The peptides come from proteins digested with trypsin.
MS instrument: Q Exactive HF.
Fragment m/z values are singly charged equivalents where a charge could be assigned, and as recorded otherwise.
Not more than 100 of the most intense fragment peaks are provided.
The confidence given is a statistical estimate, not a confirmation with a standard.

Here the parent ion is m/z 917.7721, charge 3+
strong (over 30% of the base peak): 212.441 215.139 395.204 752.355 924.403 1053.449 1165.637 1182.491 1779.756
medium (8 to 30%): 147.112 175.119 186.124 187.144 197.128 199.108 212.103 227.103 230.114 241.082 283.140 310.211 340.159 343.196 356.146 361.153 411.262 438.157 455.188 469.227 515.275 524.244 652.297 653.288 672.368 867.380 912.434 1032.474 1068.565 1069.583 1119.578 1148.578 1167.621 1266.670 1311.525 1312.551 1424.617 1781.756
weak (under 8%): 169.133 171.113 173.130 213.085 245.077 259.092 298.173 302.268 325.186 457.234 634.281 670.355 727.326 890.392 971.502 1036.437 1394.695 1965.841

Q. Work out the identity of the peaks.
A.
- y1 +R, 175.119
- y3 +GY, 395.204
- y4 +E, 524.244
- y5 +E, 653.288
- y6 +V, 752.355
- y7 +D, 867.380
- y8 +G, 924.403
- y9 +E, 1053.449
- y10 +E, 1182.491
- y11 +E, 1311.525
- y12 +L, 1424.617
- y15 +PEE, 1779.756
- y18++ +VGK, 1032.474
- b2 +LT, 215.139
- b2-H2O, 197.128
- b3-H2O, 310.211
- b4-H2O, 411.262
- b6-H2O, 670.355
- a2, 187.144
- internal GK, 186.124
- internal PE-CO, 199.108
- internal TQ-H2O, 212.103
- internal PE, 227.103
- internal TQ, 230.114
- internal EE-H2O, 241.082
- internal EE, 259.092
- internal LTQ-H2O, 325.186
- internal LTQ, 343.196
- internal PEE, 356.146
- internal TQM, 361.153
- internal PEEL, 469.227

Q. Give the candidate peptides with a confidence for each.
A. LTLTQMVGKPEELEEEGDVEEGYR
Posterior probability: 99%
Next best: none

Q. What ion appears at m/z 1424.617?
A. Ion: y12. m/z: 1424.617. Corresponds to the last 12 residues (LEEEGDVEEGYR), charge 1+.

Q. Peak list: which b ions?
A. b2.